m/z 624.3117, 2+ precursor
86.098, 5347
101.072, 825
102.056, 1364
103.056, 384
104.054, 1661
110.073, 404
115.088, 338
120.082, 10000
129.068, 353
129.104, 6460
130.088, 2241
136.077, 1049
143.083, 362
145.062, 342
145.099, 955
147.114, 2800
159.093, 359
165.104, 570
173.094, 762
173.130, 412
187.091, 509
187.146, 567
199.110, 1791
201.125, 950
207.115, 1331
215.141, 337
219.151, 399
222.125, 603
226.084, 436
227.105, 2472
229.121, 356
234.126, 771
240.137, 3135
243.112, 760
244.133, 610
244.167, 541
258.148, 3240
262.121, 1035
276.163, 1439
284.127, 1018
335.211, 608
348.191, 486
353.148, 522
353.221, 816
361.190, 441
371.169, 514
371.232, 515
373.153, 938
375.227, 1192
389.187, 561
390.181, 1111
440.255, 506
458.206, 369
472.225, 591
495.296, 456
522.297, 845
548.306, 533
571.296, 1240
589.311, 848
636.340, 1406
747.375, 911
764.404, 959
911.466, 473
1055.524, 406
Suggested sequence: no reliable match
Neutral mass: 1246.609 Da

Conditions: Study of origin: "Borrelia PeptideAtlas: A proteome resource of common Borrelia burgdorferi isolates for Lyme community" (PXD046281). Species sampled: Borreliella burgdorferi. Sample details: strain: B31; time: stationary phase; method: Q Exactive.